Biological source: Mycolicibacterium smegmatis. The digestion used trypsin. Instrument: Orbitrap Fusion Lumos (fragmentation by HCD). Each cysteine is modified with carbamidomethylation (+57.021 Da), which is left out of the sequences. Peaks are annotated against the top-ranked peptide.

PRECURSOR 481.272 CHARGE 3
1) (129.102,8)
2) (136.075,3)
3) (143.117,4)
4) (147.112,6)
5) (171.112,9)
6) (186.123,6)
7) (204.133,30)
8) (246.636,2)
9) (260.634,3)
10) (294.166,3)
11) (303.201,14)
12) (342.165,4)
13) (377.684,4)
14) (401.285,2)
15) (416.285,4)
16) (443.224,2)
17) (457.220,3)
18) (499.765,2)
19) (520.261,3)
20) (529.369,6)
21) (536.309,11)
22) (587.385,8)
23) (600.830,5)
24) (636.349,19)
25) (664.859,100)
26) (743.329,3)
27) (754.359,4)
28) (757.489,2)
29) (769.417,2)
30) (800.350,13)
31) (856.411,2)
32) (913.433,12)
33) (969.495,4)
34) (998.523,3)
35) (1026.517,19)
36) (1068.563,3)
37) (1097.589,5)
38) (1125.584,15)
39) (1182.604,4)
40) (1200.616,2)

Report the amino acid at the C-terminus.
K (lysine).

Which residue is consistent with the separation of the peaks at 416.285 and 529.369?
Gap 113.084: leucine or isoleucine (L/I), residue mass 113.084.

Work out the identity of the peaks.
- y1 +K, 147.112
- y2 +G, 204.133
- y3 +V, 303.201
- y4 +L, 416.285
- y5 +I, 529.369
- y10++, 536.309
- y11++ +E, 600.830
- y12++ +A, 636.349
- y13++ +G, 664.859
- b2 +IG, 171.112
- b9, 913.433
- b9++, 457.220
- b10 +I, 1026.517
- y1-H2O, 129.102
- y2-H2O, 186.123
- a2, 143.117
- a10, 998.523

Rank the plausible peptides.
IGAEVRDGDILVGK
Match probability: 99%
Likely co-fragmented peptide: RHPEYAVSVLLR, charge 3, m/z 480.61; its peaks: b2 294.166, y3 401.285, b4 520.261, y5 587.385, b6 754.359, y7 757.489